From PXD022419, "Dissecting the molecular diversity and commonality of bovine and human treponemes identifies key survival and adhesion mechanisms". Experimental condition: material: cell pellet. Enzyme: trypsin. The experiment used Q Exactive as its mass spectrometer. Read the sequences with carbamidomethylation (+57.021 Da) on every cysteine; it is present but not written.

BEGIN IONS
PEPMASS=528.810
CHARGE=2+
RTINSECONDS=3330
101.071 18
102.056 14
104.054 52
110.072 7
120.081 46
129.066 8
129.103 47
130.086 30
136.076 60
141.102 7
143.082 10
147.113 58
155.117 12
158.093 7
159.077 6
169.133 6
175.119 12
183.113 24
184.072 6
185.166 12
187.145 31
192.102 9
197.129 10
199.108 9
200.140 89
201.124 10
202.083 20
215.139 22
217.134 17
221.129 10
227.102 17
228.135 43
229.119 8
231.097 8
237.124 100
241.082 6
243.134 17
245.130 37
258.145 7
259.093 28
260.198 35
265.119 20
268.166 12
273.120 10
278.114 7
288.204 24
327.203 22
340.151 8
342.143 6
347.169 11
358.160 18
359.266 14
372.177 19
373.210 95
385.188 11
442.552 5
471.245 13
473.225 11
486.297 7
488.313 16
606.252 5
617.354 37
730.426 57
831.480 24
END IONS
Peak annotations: 102.056 [imm. E], 120.081 [imm. F], 129.103 [y1-H2O], 130.086 [y1-NH3], 147.113 [y1], 200.140 [a2], 228.135 [b2], 258.145 [y2-H2O], 327.203 [b3], 373.210 [y3], 486.297 [y4]
Plausible peptides:
* NLVPFIPEK [near certain, 99%]
Mods: none | Theoretical neutral mass: 1055.6015 Da | Backbone bonds with an ion: 5 of 8 | Neutral mass: 1055.605 Da